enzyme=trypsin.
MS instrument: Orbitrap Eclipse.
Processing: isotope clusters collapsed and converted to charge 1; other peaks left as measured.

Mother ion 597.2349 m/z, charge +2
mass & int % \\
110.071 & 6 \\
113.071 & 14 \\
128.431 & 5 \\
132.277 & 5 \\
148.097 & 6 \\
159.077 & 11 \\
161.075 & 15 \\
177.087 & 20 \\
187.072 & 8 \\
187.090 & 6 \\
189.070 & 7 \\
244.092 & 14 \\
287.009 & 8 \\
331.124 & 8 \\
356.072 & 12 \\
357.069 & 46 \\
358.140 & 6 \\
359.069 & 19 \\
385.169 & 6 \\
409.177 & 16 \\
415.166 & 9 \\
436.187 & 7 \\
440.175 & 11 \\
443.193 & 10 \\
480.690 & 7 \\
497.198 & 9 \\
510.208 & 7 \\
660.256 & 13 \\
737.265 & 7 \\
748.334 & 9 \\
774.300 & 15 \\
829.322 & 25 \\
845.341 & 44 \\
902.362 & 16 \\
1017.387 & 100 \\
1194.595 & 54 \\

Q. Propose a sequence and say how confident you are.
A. GMGGHGYGGAGDAS
ID confidence: 0.99

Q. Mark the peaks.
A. b_12 (1017.387), b_10 (845.341), y_2 (177.087), b_11 (902.362), a_2 (161.075), b_9 (774.300), internal AGD (244.092), b_7 (660.256), y_2-H2O (159.077), b_5 (440.175), b_6 (497.198), internal DA (187.072), y_4-H2O (331.124), b_2 (189.070), immonium H (110.071)

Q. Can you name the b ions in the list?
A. b2, b5, b6, b7, b9, b10, b11 and b12.

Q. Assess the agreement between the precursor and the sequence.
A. That is an error of -1.2 ppm, since the calculated m/z is 597.2356.

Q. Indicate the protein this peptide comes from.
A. Heterogeneous nuclear ribonucleoprotein H3 (HNRNPH3, P31942), residues 175 to 188.